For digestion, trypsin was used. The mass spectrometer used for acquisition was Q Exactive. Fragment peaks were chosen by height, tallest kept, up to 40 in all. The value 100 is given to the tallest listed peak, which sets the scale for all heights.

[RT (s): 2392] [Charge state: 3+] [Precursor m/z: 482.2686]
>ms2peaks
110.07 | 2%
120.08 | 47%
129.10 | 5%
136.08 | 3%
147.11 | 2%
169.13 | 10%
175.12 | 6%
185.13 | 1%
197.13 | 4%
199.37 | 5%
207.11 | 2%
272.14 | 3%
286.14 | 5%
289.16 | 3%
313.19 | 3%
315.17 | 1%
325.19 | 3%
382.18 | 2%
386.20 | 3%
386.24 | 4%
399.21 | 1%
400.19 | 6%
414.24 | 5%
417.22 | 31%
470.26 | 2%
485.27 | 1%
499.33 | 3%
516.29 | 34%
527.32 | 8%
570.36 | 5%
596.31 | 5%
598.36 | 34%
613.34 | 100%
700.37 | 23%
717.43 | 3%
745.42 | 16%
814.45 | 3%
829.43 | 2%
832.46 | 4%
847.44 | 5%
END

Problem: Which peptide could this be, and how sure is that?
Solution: KGEVLAFSPVQNR, probability 0.99

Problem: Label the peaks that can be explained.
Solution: y1+ at 175.12; y2+ at 289.16; y3+ at 417.22; y4+ at 516.29; y5+ at 613.34; y6+ at 700.37; y7+ at 847.44; b3+ at 315.17; b4+ at 414.24; b5+ at 527.32; b6+ at 598.36; b7+ at 745.42; b8+ at 832.46; y2-NH3+ at 272.14; y3-H2O+ at 399.21; y3-NH3+ at 400.19; y5-NH3+ at 596.31; y7-H2O+ at 829.43; b8-H2O+ at 814.45; a4+ at 386.24; a5+ at 499.33; a6+ at 570.36; a7+ at 717.43; internal-PV-CO at 169.13; internal-LA at 185.13; internal-PV at 197.13; internal-GEV at 286.14; internal-PVQ at 325.19; F immonium at 120.08